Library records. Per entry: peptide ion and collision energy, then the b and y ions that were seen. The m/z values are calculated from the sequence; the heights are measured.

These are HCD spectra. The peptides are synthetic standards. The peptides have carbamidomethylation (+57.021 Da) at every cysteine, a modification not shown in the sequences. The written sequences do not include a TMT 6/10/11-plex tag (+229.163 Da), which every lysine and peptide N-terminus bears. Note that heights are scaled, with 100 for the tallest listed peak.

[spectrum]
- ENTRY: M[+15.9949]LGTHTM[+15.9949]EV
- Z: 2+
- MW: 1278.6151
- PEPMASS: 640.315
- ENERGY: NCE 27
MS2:
Mz 377.2056 Int 4.0 = b1
Mz 393.2125 Int 6.0 = b5++
Mz 394.1642 Int 23.0 = y3
Mz 443.7363 Int 16.0 = b6++
Mz 495.2119 Int 21.0 = y4
Mz 517.2540 Int 63.0 = b7++
Mz 547.3112 Int 5.0 = b3
Mz 581.7753 Int 100.0 = b8++
Mz 632.2708 Int 10.0 = y5
Mz 648.3588 Int 12.0 = b4
Mz 785.4177 Int 31.0 = b5
Mz 790.3400 Int 3.0 = y7
Mz 886.4654 Int 14.0 = b6
Mz 903.4241 Int 3.0 = y8

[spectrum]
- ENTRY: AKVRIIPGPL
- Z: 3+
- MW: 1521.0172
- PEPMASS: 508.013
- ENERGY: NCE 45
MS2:
Mz 132.1019 Int 1.0 = y1
Mz 229.1547 Int 100.0 = y2
Mz 286.1761 Int 21.9 = y3
Mz 301.2073 Int 6.2 = b1
Mz 329.7362 Int 14.6 = b2++
Mz 379.2704 Int 19.8 = b3++
Mz 383.2289 Int 17.7 = y4
Mz 457.3210 Int 56.2 = b4++
Mz 496.3130 Int 1.0 = y5
Mz 513.8630 Int 19.8 = b5++
Mz 570.4051 Int 14.6 = b6++
Mz 618.9315 Int 10.4 = b7++
Mz 647.4422 Int 28.1 = b8++
Mz 658.4652 Int 2.1 = b2
Mz 757.5336 Int 2.1 = b3
Mz 864.5665 Int 2.1 = y8

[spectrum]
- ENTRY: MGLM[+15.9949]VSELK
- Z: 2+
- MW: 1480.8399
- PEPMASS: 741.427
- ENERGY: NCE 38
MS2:
Mz 361.2107 Int 75.0 = b1
Mz 376.2757 Int 100.0 = y1
Mz 418.2321 Int 67.0 = b2
Mz 489.3598 Int 71.0 = y2
Mz 531.3162 Int 83.0 = b3
Mz 618.4024 Int 34.0 = y3
Mz 678.3516 Int 23.0 = b4
Mz 705.4344 Int 77.0 = y4
Mz 777.4200 Int 7.0 = b5
Mz 804.5028 Int 37.0 = y5
Mz 864.4521 Int 3.0 = b6
Mz 951.5382 Int 5.0 = y6
Mz 993.4946 Int 7.0 = b7
Mz 1106.5787 Int 7.0 = b8
Mz 1121.6438 Int 5.0 = y8

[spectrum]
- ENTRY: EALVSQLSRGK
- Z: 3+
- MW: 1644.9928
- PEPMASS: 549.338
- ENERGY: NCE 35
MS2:
Mz 338.7188 Int 3.6 = y4++
Mz 359.2128 Int 23.2 = b1
Mz 376.2757 Int 10.7 = y1
Mz 395.2608 Int 3.6 = y5++
Mz 430.2499 Int 14.3 = b2
Mz 433.2972 Int 42.8 = y2
Mz 459.2901 Int 5.4 = y6++
Mz 502.8062 Int 7.1 = y7++
Mz 543.3340 Int 100.0 = b3
Mz 552.3403 Int 12.5 = y8++
Mz 607.3588 Int 17.9 = b9++
Mz 608.8824 Int 14.3 = y9++
Mz 635.8694 Int 1.8 = b10++
Mz 642.4024 Int 30.3 = b4
Mz 644.4009 Int 46.4 = y10++
Mz 676.4304 Int 1.8 = y4
Mz 729.4344 Int 12.5 = b5
Mz 857.4930 Int 14.3 = b6
Mz 970.5771 Int 3.6 = b7
Mz 1004.6050 Int 3.6 = y7

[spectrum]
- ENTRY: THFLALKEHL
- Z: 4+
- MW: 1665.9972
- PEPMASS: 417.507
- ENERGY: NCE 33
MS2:
Mz 132.1019 Int 8.0 = y1
Mz 234.6420 Int 23.0 = b2++
Mz 269.1608 Int 19.0 = y2
Mz 308.1762 Int 38.0 = b3++
Mz 331.2179 Int 22.0 = b1
Mz 364.7183 Int 20.0 = b4++
Mz 378.2343 Int 9.0 = y4++
Mz 398.2034 Int 3.0 = y3
Mz 400.2368 Int 24.0 = b5++
Mz 423.9410 Int 25.0 = b7+++
Mz 434.7763 Int 10.0 = y5++
Mz 456.7789 Int 2.0 = b6++
Mz 466.9552 Int 12.0 = b8+++
Mz 468.2768 Int 100.0 = b2
Mz 470.2949 Int 43.0 = y6++
Mz 526.8369 Int 23.0 = y7++
Mz 615.3452 Int 17.0 = b3
Mz 635.4078 Int 5.0 = b7++
Mz 699.9291 Int 10.0 = b8++
Mz 728.4293 Int 2.0 = b4
Mz 755.4613 Int 4.0 = y4
Mz 799.4664 Int 2.0 = b5
Mz 939.5825 Int 4.0 = y6

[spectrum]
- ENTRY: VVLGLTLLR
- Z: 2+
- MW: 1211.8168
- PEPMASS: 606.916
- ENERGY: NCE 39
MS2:
Mz 175.1190 Int 100.0 = y1
Mz 288.2030 Int 6.0 = y2
Mz 329.2386 Int 80.0 = b1
Mz 401.2871 Int 5.0 = y3
Mz 428.3070 Int 49.0 = b2
Mz 502.3347 Int 7.0 = y4
Mz 541.3911 Int 30.0 = b3
Mz 615.4188 Int 5.0 = y5
Mz 672.4403 Int 31.0 = y6
Mz 711.4966 Int 40.0 = b5
Mz 785.5244 Int 41.0 = y7
Mz 812.5443 Int 67.0 = b6
Mz 884.5928 Int 83.0 = y8
Mz 925.6284 Int 20.0 = b7
Mz 1038.7124 Int 14.0 = b8